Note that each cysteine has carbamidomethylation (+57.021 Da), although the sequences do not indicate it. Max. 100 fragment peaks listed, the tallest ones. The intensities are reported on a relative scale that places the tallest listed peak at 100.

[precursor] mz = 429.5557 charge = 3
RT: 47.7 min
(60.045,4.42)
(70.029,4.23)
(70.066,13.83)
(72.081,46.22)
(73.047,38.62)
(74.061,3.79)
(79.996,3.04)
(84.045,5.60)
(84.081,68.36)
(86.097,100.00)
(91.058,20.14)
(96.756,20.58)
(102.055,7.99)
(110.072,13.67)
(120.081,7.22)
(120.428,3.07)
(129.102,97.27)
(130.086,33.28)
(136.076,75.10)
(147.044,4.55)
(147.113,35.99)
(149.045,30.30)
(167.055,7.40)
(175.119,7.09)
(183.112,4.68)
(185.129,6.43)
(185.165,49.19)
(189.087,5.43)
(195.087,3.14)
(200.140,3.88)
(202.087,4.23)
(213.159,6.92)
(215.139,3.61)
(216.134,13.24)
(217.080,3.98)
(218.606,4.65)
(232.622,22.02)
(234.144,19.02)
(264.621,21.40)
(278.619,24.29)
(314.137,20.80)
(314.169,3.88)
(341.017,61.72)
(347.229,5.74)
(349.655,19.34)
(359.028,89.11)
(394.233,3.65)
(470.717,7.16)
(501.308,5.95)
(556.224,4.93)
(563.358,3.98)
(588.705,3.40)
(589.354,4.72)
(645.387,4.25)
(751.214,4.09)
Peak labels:
* 60.05 = imm(S)
* 74.06 = y1^2
* 84.05 = imm(E-H2O)
* 84.08 = imm(K-NH3)
* 86.10 = imm(L/I)
* 102.06 = imm(E)
* 110.07 = imm(H)
* 129.10 = y1-H2O
* 130.09 = y1-NH3
* 147.11 = y1
* 216.13 = y2-H2O
* 234.14 = y2
* 278.62 = b4^2
* 314.14 = b5^2
* 314.17 = internal-ALE
* 347.23 = y3
* 349.66 = b6^2
* 470.72 = b8^2
* 556.22 = b4
* 589.35 = y5
Best match: M[Oxidation]RDHAALELSK
How sure: 99%
Formula: C53H91N17O18S; Calculated mass: 1285.6449 Da; Precursor error: +0.3 ppm; Matched intensity: 45%; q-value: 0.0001; From protein: Tropomodulin (TRIADDRAFT_49736, B3RI12); Residues: 196-206; Neutral mass: 1285.645 Da; Order not fixed by the main ion series: M1-H4, L7-E8

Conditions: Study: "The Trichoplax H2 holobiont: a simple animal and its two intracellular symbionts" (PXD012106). This sample is of Trichoplax sp. H2 origin. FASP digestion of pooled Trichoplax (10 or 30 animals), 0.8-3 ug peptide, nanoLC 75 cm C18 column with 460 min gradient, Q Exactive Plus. Sample details: material: whole animals. Digestion was done with trypsin. Method used for fragmentation: HCD.